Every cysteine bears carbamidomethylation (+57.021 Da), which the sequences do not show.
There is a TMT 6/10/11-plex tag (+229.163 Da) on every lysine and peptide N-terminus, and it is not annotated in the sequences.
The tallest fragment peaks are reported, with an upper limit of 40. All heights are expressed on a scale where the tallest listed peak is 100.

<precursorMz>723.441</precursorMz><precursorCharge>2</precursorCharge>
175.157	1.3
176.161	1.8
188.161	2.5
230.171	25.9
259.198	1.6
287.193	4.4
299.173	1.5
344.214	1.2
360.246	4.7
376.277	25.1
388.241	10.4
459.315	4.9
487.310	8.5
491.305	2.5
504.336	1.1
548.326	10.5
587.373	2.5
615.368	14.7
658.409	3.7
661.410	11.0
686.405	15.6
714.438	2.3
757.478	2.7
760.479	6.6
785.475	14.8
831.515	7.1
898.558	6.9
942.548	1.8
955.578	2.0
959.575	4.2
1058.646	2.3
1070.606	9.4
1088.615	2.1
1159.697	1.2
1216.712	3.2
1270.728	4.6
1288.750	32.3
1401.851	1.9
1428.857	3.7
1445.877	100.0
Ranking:
1) GTVQAVLGDK: 0.99
PTMs: only the fixed ones | Elemental formula: C58[13C]8H114N14[15N]2O19 | Calculated mass: 1444.8655 Da | Backbone bonds with an ion: 9 of 9 | Protein: Large ribosomal subunit protein uL24 (rplX, Q0K630) | Location: 22-31 | Protein's organism: Cupriavidus necator | Precursor neutral mass: 1444.867 Da
Ion assignments: cleaved tag = 230.17; a1 = 259.20; b1 = 287.19; int(VQA) = 299.17; a2 = 360.25; y1 = 376.28; b2 = 388.24; a3 = 459.32; b3 = 487.31; y2 = 491.31; y3 = 548.33; a4 = 587.37; b4 = 615.37; a5 = 658.41; y4 = 661.41; b5 = 686.41; prec-H2O++ = 714.44; a6 = 757.48; y5 = 760.48; b6 = 785.48; y6 = 831.52; b7 = 898.56; y7-NH3 = 942.55; b8 = 955.58; y7 = 959.58; y8 = 1058.65; b9 = 1070.61; y9 = 1159.70; prec = 1445.88

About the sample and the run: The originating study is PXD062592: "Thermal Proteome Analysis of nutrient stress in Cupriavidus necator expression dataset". Taxonomy: Cupriavidus necator H16. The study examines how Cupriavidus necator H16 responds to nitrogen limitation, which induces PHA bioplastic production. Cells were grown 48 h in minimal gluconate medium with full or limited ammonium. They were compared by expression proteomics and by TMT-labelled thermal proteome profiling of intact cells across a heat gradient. Conditions of this sample: strain: H16; material: cells. Protease for the digest: trypsin. Spectra were acquired on Q Exactive. These are deconvoluted peaks, so an ion of higher charge, the precursor included, can appear at its 1+ m/z.